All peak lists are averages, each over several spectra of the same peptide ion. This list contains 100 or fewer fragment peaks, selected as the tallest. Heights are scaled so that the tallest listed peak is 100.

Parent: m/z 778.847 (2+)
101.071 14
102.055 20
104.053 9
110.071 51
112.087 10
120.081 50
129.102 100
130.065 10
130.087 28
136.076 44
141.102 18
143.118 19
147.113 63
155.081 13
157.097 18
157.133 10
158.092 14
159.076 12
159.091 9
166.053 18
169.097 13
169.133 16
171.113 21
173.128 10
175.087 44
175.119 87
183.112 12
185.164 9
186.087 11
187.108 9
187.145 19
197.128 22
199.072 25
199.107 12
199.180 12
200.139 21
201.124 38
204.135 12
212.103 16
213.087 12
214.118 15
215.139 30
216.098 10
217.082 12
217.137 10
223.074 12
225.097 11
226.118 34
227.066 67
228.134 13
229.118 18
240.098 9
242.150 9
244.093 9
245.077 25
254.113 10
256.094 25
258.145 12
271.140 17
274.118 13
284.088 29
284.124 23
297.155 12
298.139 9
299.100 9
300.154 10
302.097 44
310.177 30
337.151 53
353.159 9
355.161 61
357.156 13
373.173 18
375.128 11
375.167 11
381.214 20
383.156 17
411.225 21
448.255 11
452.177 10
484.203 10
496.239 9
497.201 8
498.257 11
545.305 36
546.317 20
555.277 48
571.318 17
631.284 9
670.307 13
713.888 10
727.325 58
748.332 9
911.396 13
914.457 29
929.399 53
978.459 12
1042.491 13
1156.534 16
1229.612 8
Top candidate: EDGVNIW[Oxidation]GDGSTYK (confidence 0.99)
Mods: oxidation on W7 | Formula: C67H97N17O26 | Calculated monoisotopic mass: 1555.6791 Da | Cleavages seen: 12 of 13
Fragment assignments: a1 102.055 | y1-H2O 129.102 | y1-NH3 130.087 | imm(Y) 136.076 | y1 147.113 | imm(W) 159.091 | a2 217.082 | b2-H2O 227.066 | b2 245.077 | internal GVN 271.140 | b3-H2O 284.088 | b3 302.097 | y2 310.177 | y7-H2O^2 355.161 | internal W[Oxidation]GD 375.128 | b4-H2O 383.156 | y3 411.225 | b5-H2O 497.201 | y4 498.257 | y5 555.277 | y6 670.307 | y7 727.325 | y8-H2O 911.396 | y8 929.399 | y9 1042.491 | y10 1156.534

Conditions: Species: Escherichia coli. Note that fragmentation was by HCD.